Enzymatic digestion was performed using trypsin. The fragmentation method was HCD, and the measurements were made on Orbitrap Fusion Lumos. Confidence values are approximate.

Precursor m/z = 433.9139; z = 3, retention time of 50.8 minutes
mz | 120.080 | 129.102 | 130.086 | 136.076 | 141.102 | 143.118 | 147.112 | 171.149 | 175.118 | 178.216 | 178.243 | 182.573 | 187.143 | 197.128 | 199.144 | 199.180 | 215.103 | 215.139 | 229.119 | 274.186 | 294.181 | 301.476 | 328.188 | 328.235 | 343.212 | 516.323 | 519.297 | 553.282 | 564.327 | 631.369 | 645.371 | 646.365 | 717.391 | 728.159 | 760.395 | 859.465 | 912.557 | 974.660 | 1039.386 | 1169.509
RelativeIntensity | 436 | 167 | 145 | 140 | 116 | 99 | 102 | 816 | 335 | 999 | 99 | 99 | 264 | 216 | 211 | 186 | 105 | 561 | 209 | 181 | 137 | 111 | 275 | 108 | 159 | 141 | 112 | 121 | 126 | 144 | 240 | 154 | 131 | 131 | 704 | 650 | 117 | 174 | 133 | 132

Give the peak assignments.
a2 = 171.149; y1 = 175.118; b2 = 199.144; y2 = 274.186; b3 = 328.188; y3 = 516.323; y4 = 645.371; y5 = 760.395; y6 = 859.465

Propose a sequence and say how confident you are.
  VVEIVDEK[+114.0429]VR [99%]

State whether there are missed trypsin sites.
Zero.

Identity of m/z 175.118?
Ion y1 is the peak at m/z 175.118: the last residue (R), charge 1+.

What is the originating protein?
La-related protein 1 (LARP1, Q6PKG0), residues 466 to 475.

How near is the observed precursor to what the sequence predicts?
Expected m/z 433.9137; deviation +0.4 ppm.